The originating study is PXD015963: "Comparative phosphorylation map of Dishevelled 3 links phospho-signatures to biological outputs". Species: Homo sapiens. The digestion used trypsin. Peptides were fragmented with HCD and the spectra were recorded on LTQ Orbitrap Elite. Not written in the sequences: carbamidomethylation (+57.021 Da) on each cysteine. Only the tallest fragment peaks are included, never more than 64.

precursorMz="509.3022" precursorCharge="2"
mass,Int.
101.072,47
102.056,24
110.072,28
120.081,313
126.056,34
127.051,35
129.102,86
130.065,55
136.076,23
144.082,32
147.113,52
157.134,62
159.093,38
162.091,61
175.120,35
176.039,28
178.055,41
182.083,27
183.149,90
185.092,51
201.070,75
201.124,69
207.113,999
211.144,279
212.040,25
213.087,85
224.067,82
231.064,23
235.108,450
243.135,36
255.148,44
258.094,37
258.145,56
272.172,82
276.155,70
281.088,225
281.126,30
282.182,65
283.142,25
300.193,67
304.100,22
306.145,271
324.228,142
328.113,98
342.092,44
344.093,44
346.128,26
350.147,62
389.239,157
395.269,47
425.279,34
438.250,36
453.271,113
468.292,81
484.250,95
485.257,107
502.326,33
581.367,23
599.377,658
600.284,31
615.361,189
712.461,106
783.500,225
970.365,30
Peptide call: SFAIPLIEK (near certain, 99%)
Modified residues: none; Elemental formula: C49H80N10O13; Theoretical neutral mass: 1016.5906 Da; Precursor mass error: -0.8 ppm; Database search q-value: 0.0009; Protein: Nucleolar RNA helicase 2 (DDX21, Q9NR30); Position in protein: 239-247; Species: Homo sapiens; Peptide ends: one end was not made by the enzyme
Matched peaks:
147.113: y1+
276.155: y2+
389.239: y3+
502.326: y4+
599.377: y5+
300.193: y5++
712.461: y6+
783.500: y7+
235.108: b2+
306.145: b3+
129.102: y1-H2O+
258.145: y2-H2O+
581.367: y5-H2O+
207.113: a2+
183.149: IP-CO internal
211.144: IP internal
243.135: IE internal
282.182: AIP internal
324.228: IPL internal
453.271: PLIE internal
102.056: immonium E
120.081: immonium F